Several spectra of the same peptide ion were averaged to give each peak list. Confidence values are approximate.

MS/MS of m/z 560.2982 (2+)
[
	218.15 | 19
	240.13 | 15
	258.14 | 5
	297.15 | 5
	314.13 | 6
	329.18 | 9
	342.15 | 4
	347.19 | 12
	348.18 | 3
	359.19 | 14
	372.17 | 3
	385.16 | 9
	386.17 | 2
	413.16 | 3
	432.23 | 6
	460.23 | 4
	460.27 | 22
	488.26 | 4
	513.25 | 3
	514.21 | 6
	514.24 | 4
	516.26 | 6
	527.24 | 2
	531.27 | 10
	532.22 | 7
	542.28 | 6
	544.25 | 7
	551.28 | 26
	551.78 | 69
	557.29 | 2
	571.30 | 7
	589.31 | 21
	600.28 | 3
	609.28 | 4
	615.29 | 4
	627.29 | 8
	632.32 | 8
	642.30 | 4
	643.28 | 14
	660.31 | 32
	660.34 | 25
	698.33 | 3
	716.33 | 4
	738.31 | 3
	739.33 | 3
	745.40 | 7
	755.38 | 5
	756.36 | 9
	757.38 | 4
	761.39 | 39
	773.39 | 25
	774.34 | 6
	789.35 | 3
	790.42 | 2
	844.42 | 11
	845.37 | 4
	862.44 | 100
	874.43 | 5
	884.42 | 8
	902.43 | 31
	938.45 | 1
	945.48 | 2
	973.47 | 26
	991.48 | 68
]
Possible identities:
#1 KETTAELEAK	99%
Mods: none; Formula: C47H82N12O19; Intensity explained: 86%
Ions assigned:
218.15	y2
347.19	y3
460.27	y4
589.31	y5
660.34	y6
761.39	y7
862.44	y8
991.48	y9
258.14	b2
359.19	b3
460.23	b4
531.27	b5
660.31	b6
773.39	b7
902.43	b8
973.47	b9
329.18	y3-H2O
571.30	y5-H2O
844.42	y8-H2O
240.13	b2-H2O
342.15	b3-NH3
513.25	b5-H2O
514.24	b5-NH3
642.30	b6-H2O
643.28	b6-NH3
755.38	b7-H2O
756.36	b7-NH3
884.42	b8-H2O
432.23	a4
632.32	a6
745.40	a7
874.43	a8
945.48	a9
551.28	prec-H2O++
551.78	prec-NH3++
372.17	internal ELE
348.18	y3 M+1

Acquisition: Organism of origin: Zea mays. MS/MS fragmentation: CID.